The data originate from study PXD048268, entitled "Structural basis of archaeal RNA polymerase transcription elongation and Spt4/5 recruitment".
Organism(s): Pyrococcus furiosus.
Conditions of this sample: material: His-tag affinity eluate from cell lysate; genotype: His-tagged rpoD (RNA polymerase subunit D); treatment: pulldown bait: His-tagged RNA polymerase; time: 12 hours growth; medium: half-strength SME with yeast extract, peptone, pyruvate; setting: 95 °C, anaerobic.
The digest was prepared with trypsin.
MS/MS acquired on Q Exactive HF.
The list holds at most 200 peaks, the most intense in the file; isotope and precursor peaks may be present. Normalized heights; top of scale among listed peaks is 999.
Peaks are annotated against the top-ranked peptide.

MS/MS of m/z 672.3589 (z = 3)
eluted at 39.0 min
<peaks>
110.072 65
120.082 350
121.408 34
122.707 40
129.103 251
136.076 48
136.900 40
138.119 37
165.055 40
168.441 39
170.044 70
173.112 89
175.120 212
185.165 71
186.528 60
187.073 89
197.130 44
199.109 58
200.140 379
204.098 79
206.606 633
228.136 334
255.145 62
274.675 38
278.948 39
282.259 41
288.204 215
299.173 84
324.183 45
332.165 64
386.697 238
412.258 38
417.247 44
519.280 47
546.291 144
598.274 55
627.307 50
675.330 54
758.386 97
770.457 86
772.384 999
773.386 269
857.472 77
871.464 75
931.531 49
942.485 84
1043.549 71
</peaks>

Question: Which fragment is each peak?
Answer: 175.120: y(1) +R | 288.204: y(2) +I | 417.247: y(3) +E | 546.291: y(4) +E | 675.330: y(5) +E | 772.384: y(6) +P | 386.697: y(6)++ | 942.485: y(8) +AV | 1043.549: y(9) +T | 228.136: b(2) +NL | 299.173: b(3) +A | 412.258: b(4) +L | 758.386: b(7) +M[+15.9949]AQ | 871.464: b(8) +I | 200.140: a(2) | 197.130: VP internal | 332.165: ALM[+15.9949] internal | 598.274: PEEEI internal | 773.386: y(6) isotope

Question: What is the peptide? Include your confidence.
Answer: NLALM[+15.9949]AQITTAVPEEEIR
Estimated confidence: 0.99

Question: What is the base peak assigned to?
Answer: The m/z 772.384 peak is y(6), meaning the last 6 residues (PEEEIR), charge 1+.

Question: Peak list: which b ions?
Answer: b2, b3, b4, b7 and b8.

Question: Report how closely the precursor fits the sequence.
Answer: We calculate m/z 672.3541, so the error is +7.1 ppm.

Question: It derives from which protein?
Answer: DNA-directed RNA polymerase subunit beta (PF1564, Q8U0M3), residues 479 to 496.